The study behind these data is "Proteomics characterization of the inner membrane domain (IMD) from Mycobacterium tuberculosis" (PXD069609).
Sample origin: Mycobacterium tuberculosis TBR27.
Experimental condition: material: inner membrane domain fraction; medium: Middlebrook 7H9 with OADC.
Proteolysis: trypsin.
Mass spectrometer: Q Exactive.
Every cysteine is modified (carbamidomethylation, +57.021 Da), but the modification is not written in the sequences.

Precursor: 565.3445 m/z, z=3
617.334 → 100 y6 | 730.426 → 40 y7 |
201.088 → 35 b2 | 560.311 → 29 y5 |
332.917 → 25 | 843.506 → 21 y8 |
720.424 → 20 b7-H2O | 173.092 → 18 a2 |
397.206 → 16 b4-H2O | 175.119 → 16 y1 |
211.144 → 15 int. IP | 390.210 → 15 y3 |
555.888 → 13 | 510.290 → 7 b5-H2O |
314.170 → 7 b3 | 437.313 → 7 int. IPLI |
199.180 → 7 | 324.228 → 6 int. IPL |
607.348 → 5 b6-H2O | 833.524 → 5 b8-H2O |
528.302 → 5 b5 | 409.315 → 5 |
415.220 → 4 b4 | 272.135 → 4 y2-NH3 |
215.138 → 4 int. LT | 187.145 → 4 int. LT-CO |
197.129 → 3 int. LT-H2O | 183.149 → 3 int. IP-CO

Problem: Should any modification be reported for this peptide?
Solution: No.

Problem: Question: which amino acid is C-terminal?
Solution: Arginine, i.e. R.

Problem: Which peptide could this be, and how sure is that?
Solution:
1) AELTIPLILLGGITNR 0.99

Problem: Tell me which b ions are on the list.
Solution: b2, b3, b4 and b5.

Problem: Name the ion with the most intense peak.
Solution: The peak at m/z 617.334 comes from y6, that is, the last 6 residues (GGITNR), charge 1+.

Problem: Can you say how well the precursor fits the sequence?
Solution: -1.3 ppm, based on a calculated m/z of 565.3452.